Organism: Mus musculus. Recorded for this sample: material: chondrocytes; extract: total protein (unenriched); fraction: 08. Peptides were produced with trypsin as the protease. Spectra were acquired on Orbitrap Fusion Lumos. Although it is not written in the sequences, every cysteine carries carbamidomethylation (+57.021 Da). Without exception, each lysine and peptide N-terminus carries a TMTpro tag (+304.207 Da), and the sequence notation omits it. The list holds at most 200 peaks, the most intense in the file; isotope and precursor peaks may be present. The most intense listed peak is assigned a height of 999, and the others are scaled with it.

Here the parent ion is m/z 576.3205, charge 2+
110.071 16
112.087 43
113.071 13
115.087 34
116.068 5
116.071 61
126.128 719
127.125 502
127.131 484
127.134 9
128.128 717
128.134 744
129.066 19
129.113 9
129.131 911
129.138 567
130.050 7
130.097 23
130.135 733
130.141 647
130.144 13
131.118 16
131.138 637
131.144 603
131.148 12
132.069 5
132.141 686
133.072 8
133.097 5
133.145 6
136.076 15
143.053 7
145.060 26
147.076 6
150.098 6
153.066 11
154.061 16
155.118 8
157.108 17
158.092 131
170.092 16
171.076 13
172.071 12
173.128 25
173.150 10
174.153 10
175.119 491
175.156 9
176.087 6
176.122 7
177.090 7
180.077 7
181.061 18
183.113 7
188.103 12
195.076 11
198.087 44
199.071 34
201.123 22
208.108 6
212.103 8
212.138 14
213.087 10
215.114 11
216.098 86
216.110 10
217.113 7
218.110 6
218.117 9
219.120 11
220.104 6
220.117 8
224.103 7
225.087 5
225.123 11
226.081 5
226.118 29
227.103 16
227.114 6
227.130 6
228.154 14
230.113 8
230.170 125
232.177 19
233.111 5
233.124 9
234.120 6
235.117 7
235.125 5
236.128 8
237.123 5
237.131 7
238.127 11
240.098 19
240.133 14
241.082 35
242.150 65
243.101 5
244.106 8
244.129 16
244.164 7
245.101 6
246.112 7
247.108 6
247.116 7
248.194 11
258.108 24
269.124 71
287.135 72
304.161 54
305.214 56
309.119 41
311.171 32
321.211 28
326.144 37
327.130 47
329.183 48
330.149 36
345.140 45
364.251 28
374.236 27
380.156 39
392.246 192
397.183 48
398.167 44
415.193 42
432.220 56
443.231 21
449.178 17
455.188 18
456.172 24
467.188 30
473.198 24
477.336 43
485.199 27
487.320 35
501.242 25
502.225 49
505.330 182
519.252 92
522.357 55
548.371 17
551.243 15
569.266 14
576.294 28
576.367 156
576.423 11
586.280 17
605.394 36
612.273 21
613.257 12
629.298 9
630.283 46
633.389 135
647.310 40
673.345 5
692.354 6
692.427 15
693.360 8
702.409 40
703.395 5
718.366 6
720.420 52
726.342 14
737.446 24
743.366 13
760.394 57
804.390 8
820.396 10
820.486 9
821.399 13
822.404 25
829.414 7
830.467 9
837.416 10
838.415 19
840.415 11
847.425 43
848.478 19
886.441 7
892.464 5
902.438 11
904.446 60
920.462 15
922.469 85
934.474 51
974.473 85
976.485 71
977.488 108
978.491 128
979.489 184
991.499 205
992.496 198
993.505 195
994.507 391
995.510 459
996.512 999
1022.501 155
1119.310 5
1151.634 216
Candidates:
* SLQSQER	99%
Modified residues: only the fixed ones; Monoisotopic mass: 1150.6267 Da; Mass error: -0.2 ppm; Protein: Endonuclease domain-containing 1 protein (Endod1, Q8C522); Protein positions: 295-301
Annotation: y1 175.119 | y2 304.161 | y3 432.220 | y4 519.252 | y5 647.310 | y6 760.394 | b1 392.246 | b2 505.330 | b3 633.389 | b4 720.420 | b5 848.478 | y1-H2O 157.108 | y1-NH3 158.092 | y2-NH3 287.135 | y3-NH3 415.193 | y4-H2O 501.242 | y4-NH3 502.225 | y5-H2O 629.298 | y5-NH3 630.283 | y6-NH3 743.366 | b2-H2O 487.320 | b4-H2O 702.409 | b4-NH3 703.395 | b5-H2O 830.467 | a1 364.251 | a2 477.336 | a3 605.394 | a4 692.427 | a5 820.486 | precursor 1151.634 | LQS-H2O internal 311.171 | SQE-H2O internal 327.130 | LQS internal 329.183 | SQE internal 345.140 | QSQE internal 473.198 | R-NH3 immonium 112.087 | R immonium 129.113 | tag ion 305.214 | reporter 126.128 | reporter 127.125 | reporter 127.131 | reporter 127.134 | reporter 128.128 | reporter 128.134 | reporter 129.131 | reporter 129.138 | reporter 130.135 | reporter 130.141 | reporter 130.144 | reporter 131.138 | reporter 131.144 | reporter 131.148 | reporter 132.141 | reporter 133.145 | y1 13C 176.122